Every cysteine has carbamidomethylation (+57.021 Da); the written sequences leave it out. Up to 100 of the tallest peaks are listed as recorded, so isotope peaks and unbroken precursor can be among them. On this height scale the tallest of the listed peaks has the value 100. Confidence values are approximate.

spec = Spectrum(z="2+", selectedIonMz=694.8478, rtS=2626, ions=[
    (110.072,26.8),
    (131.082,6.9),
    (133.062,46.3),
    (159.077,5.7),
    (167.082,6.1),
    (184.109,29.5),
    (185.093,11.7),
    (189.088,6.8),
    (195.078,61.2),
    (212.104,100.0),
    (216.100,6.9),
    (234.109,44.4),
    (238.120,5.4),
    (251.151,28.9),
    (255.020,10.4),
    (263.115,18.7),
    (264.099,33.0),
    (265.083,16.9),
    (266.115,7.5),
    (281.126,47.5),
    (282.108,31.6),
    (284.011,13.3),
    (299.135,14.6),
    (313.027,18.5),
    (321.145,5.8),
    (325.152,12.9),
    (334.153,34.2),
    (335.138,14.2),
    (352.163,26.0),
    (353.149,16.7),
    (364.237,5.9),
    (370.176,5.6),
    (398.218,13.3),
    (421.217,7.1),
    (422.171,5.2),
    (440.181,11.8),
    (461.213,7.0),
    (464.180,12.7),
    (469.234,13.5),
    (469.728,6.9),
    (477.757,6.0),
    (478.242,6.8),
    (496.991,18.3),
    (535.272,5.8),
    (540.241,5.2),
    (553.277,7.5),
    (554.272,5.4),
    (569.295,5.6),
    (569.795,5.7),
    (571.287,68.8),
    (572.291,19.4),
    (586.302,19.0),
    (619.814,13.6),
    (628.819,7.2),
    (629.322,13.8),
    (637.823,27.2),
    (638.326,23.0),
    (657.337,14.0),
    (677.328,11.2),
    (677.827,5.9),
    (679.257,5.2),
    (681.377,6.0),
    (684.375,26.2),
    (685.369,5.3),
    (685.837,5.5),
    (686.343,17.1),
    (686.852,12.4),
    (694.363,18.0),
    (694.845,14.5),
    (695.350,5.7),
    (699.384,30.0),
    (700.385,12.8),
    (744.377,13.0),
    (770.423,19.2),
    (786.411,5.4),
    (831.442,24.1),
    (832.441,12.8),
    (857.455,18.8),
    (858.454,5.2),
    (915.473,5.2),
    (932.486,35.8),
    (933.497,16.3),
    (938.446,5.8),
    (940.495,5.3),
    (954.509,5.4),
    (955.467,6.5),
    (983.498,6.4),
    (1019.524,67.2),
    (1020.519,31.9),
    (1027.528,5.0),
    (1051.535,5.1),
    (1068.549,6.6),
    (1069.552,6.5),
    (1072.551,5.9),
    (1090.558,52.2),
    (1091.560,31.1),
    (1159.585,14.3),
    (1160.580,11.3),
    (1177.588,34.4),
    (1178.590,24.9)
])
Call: NPSASTFLHLSTN, 99%
Modifications: none | Formula: C60H93N17O21 | Calculated mass: 1387.6732 Da | Backbone bonds with an ion: 12 of 12 | Observed mass: 1387.681 Da
Fragment matches: 133.062 -> y1 | 234.109 -> y2 | 321.145 -> y3 | 571.287 -> y5 | 684.375 -> y6 | 831.442 -> y7 | 932.486 -> y8 | 1019.524 -> y9 | 1090.558 -> y10 | 1177.588 -> y11 | 637.823 -> y12 2+ | 212.104 -> b2 | 299.135 -> b3 | 370.176 -> b4 | 955.467 -> b9 | 478.242 -> b9 2+ | 1068.549 -> b10 | 628.819 -> b12 2+ | 216.100 -> y2-H2O | 553.277 -> y5-H2O | 915.473 -> y8-NH3 | 1072.551 -> y10-H2O | 1159.585 -> y11-H2O | 629.322 -> y12-NH3 2+ | 195.078 -> b2-NH3 | 281.126 -> b3-H2O | 282.108 -> b3-NH3 | 352.163 -> b4-H2O | 353.149 -> b4-NH3 | 440.181 -> b5-NH3 | 540.241 -> b6-H2O | 938.446 -> b9-NH3 | 469.234 -> b9-H2O 2+ | 469.728 -> b9-NH3 2+ | 1051.535 -> b10-NH3 | 569.295 -> b11-H2O 2+ | 619.814 -> b12-H2O 2+ | 184.109 -> a2 | 685.837 -> parent-H2O 2+ | 686.343 -> parent-NH3 2+ | 694.845 -> parent 2+ | 131.082 -> internal SA-CO | 159.077 -> internal SA | 167.082 -> internal PS-H2O | 185.093 -> internal PS | 189.088 -> internal ST | 251.151 -> internal LH | 364.237 -> internal LHL | 398.218 -> internal FLH | 110.072 -> imm H | 569.795 -> b11-H2O 2+ isotope | 572.291 -> y5 isotope | 638.326 -> y12 2+ isotope | 695.350 -> parent 2+ isotope | 832.441 -> y7 isotope | 933.497 -> y8 isotope | 1020.519 -> y9 isotope | 1069.552 -> b10 isotope | 1091.560 -> y10 isotope | 1160.580 -> y11-H2O isotope | 1178.590 -> y11 isotope

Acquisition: The sample was obtained from Homo sapiens. Note that fragmentation was by HCD.